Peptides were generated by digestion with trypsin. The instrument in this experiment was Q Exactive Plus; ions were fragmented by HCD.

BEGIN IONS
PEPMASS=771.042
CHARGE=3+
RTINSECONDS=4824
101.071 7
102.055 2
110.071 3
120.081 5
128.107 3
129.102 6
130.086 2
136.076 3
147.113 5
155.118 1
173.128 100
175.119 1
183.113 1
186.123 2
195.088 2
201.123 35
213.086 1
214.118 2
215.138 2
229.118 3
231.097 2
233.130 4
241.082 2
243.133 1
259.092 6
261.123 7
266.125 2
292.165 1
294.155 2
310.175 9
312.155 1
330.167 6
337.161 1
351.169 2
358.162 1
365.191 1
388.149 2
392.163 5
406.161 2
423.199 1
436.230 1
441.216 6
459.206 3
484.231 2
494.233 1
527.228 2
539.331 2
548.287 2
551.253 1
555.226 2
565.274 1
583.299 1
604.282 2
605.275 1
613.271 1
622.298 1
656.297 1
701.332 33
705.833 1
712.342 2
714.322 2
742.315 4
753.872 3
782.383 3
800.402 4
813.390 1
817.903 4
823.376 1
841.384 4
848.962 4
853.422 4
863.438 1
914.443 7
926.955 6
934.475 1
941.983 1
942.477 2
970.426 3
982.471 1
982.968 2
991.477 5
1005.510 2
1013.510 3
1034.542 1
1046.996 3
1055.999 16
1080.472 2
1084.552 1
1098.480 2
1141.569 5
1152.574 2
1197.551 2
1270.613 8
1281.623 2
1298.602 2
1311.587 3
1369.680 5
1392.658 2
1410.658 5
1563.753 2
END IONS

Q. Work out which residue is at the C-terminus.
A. K, that is, lysine.

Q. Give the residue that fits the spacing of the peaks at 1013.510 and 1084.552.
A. Observed 71.042, residue mass 71.037, matched to alanine (A).

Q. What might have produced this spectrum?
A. TVEEFAAGHVEGAVNVPYMYK
P(correct): 0.99
Alternative assignments: none close

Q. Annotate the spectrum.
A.
  147.11 y1
  310.18 y2
  441.22 y3
  604.28 y4
  701.33 y5
  351.17 y5++
  800.40 y6
  914.44 y7
  1013.51 y8
  1084.55 y9
  1141.57 y10
  1270.61 y11
  1369.68 y12
  753.87 y13++
  1563.75 y14
  782.38 y14++
  817.90 y15++
  853.42 y16++
  926.96 y17++
  991.48 y18++
  1056.00 y19++
  201.12 b2
  330.17 b3
  459.21 b4
  1298.60 b13
  129.10 y1-H2O
  130.09 y1-NH3
  292.17 y2-H2O
  982.47 y18-H2O++
  982.97 y18-NH3++
  1047.00 y19-H2O++
  183.11 b2-H2O
  312.16 b3-H2O
  605.28 b12-H2O++
  173.13 a2
  186.12 VN-CO internal
  195.09 GH internal
  214.12 VN internal
  229.12 VE internal
  231.10 EE-CO internal
  233.13 PY-CO internal
  241.08 EE-H2O internal
  259.09 EE internal
  261.12 PY internal
  266.13 AGH internal
  294.16 GHV internal
  337.16 AAGH internal
  358.16 VEE internal
  365.19 AGHV internal
  388.15 EEF-H2O internal
  392.16 PYM internal
  406.16 EEF internal
  423.20 GHVE internal
  555.23 PYMY internal
  102.06 imm E
  110.07 imm H
  120.08 imm F
  136.08 imm Y

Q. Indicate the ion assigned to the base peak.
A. That's a2 at m/z 173.128, in other words the first 2 residues (TV), charge 1+, minus CO.